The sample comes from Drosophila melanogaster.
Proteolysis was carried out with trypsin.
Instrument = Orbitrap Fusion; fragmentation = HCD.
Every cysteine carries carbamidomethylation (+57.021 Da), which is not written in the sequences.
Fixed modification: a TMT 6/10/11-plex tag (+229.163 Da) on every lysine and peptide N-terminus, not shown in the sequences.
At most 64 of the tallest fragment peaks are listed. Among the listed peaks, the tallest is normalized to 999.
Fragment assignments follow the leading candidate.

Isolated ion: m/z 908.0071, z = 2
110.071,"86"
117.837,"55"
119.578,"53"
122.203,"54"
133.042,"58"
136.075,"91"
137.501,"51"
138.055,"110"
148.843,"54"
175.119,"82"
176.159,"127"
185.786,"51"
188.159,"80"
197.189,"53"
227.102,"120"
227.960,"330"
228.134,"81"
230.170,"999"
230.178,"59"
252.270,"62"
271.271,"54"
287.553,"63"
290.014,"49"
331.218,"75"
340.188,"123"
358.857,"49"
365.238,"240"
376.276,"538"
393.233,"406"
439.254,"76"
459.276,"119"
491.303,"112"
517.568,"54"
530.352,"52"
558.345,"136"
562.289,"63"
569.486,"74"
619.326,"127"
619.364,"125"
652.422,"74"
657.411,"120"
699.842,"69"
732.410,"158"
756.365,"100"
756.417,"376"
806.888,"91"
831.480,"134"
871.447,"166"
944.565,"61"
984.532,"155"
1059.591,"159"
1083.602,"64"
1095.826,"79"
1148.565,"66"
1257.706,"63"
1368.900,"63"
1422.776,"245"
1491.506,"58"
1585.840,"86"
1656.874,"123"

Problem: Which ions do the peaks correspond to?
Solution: [(376.276, "y(1)+"), (491.303, "y(2)+"), (619.364, "y(3)+"), (756.417, "y(4)+"), (871.447, "y(5)+"), (984.532, "y(6)+"), (1083.602, "y(7)+"), (1422.776, "y(10)+"), (393.233, "b(1)+"), (619.326, "b(3)+"), (732.410, "b(4)+"), (831.480, "b(5)+"), (944.565, "b(6)+"), (1059.591, "b(7)+"), (365.238, "a(1)+"), (227.102, "internal PE"), (340.188, "internal PEL"), (439.254, "internal PELV"), (110.071, "imm(H)"), (136.075, "imm(Y)"), (230.170, "tag ion")]

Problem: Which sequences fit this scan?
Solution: YPELVLDHQDK 99%

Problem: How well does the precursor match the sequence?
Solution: +0.9 ppm, based on a calculated m/z of 908.0063.

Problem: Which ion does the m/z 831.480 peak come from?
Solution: The identity of the m/z 831.480 peak is b(5)+: the first 5 residues (YPELV), charge 1+.

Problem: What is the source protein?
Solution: Dilute class unconventional myosin, isoform C (didum, A1Z6Z8), residues 276 to 286; it is shared, with other genes numbering 1.